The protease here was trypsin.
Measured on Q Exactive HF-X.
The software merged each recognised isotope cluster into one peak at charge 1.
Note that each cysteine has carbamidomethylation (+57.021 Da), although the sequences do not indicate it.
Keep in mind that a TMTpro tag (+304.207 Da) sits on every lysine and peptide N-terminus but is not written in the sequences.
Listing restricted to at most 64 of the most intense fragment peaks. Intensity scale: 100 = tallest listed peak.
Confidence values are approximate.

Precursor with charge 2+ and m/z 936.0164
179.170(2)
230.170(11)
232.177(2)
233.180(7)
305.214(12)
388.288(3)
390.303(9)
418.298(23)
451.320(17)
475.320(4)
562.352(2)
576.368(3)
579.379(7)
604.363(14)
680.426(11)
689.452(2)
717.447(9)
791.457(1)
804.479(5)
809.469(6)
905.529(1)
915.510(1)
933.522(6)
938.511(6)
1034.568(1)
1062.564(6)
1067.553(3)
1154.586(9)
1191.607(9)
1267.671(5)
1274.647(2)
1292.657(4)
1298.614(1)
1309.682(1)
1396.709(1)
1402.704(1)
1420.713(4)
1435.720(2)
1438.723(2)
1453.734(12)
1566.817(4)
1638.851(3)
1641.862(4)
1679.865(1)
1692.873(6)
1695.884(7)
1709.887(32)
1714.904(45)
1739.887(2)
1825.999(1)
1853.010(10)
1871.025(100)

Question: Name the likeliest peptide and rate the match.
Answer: IGELSEEETQK
How sure: high
Other candidates: none

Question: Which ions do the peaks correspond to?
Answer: tag ion at 305.214; a(1) at 390.303; b(1) at 418.298; y(1) at 451.320; b(2) at 475.320; y(2)-NH3 at 562.352; a(3) at 576.368; y(2) at 579.379; b(3) at 604.363; y(3) at 680.426; a(4) at 689.452; b(4) at 717.447; y(4)-H2O at 791.457; b(5) at 804.479; y(4) at 809.469; a(6) at 905.529; b(6)-H2O at 915.510; b(6) at 933.522; y(5) at 938.511; a(7) at 1034.568; b(7) at 1062.564; y(6) at 1067.553; y(7) at 1154.586; b(8) at 1191.607; y(8) at 1267.671; b(9)-H2O at 1274.647; b(9) at 1292.657; y(9) at 1396.709; b(10)-H2O at 1402.704; b(10) at 1420.713; y(10)-H2O at 1435.720; y(10) at 1453.734; precursor at 1871.025

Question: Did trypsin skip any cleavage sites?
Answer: None present.